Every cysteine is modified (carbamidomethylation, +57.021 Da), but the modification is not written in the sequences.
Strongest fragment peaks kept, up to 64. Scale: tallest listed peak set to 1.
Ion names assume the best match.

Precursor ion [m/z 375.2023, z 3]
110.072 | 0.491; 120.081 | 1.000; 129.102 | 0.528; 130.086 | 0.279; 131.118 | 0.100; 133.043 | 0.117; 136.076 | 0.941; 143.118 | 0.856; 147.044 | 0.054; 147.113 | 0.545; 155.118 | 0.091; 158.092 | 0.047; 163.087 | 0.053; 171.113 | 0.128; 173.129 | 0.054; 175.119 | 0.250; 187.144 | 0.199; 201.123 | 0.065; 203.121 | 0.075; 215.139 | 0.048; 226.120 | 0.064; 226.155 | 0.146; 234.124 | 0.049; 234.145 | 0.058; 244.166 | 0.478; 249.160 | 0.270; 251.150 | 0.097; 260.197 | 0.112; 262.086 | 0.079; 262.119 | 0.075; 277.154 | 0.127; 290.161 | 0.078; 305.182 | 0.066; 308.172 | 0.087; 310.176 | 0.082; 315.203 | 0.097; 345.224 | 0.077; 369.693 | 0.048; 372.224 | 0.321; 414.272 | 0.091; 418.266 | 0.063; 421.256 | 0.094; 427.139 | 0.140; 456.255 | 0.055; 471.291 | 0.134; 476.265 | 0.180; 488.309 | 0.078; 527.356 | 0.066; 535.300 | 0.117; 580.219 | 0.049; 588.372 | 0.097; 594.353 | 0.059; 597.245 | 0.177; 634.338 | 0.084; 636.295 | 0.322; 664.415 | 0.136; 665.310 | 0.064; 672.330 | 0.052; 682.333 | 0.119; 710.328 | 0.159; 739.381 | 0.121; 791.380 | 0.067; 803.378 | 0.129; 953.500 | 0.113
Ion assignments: 147.113 y1 | 244.166 y2 | 414.272 y4 | 527.356 y5 | 664.415 y6 | 171.113 b2 | 597.245 b5 | 710.328 b6 | 129.102 y1-H2O | 130.086 y1-NH3 | 226.155 y2-H2O | 143.118 a2 | 682.333 a6 | 308.172 int HLG | 421.256 int HLGL | 427.139 int CEH | 110.072 imm. H | 133.043 imm. C(cam)
Top hit: AVCEHLGLPK
Certainty: 99%
Not ruled out: nothing close
Formula: C49H82N14O14S
Theoretical neutral mass: 1122.5856 Da
Error: -0.4 ppm
Explained intensity: 42%
Bonds covered: 6 of 9
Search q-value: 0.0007
Precursor neutral mass: 1122.585 Da
Order not fixed by the main ion series: A1-V2, C3-E4, G7-L8

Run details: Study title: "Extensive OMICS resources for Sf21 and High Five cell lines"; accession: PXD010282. The study's record names Spodoptera frugiperda and Trichoplusia ni. The sample: strain: Sf21; material: cells; extract: tryptic peptides, high pH reversed-phase prefractionated; method: MaxQuant Andromeda peak list, HCD FTMS. Enzymatic digestion was performed using trypsin. The software merged each recognised isotope cluster into one peak at charge 1.